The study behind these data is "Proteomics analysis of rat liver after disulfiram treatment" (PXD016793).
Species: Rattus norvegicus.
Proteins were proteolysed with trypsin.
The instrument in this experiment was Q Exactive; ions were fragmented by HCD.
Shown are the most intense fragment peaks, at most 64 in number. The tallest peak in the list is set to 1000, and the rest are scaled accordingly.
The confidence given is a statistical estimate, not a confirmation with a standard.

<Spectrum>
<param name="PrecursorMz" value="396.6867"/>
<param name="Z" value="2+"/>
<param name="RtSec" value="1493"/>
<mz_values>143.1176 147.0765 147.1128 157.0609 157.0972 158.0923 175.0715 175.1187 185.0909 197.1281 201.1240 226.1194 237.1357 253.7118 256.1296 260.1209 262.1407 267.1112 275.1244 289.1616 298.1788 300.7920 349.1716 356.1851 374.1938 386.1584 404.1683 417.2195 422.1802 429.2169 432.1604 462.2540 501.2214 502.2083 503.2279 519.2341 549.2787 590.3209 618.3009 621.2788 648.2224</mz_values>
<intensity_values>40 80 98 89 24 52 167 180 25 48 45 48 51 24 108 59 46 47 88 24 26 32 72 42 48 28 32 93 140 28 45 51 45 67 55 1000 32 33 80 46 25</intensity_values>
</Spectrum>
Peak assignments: a2 = 147.0765, b2-H2O = 157.0609, int PS-CO = 157.0972, y1-NH3 = 158.0923, b2 = 175.0715, y1 = 175.1187, int PS = 185.0909, int VP = 197.1281, b3-H2O = 256.1296, y4 2+ = 260.1209, y3-H2O = 404.1683, y3 = 422.1802, y4-H2O = 501.2214, y4-NH3 = 502.2083, y4 = 519.2341, y5 = 618.3009
Call: SSVPSC(cam)R, good
Chemical formula: C30H53N11O12S; Precursor error: -0.9 ppm; Bond coverage: 4 of 6; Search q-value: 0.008; Neutral mass: 791.359 Da